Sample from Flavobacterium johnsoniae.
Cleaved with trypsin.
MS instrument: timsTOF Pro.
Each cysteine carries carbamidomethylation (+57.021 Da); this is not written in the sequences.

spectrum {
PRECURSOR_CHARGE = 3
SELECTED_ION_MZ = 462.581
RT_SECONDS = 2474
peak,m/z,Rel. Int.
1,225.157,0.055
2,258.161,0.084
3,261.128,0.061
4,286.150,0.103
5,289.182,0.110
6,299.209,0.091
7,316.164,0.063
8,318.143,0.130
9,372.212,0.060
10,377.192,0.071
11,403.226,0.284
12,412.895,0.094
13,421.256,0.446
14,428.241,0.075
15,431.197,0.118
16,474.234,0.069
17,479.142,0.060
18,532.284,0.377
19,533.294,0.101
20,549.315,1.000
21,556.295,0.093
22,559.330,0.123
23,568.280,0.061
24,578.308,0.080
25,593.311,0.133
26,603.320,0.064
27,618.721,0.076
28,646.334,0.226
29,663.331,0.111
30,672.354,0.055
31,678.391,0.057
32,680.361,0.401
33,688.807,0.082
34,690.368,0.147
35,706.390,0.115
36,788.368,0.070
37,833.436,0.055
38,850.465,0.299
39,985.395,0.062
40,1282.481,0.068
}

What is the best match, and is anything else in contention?
FKPYGIMQFVR (very high, 99%)

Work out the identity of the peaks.
y3 = 421.256, y4 = 549.315, y5 = 680.361, y7 = 850.465, b5 = 593.311, b6 = 706.390, y4-NH3 = 532.284, y5-NH3 = 663.331, y7-NH3 = 833.436, b2-H2O = 258.161, internal PYG = 318.143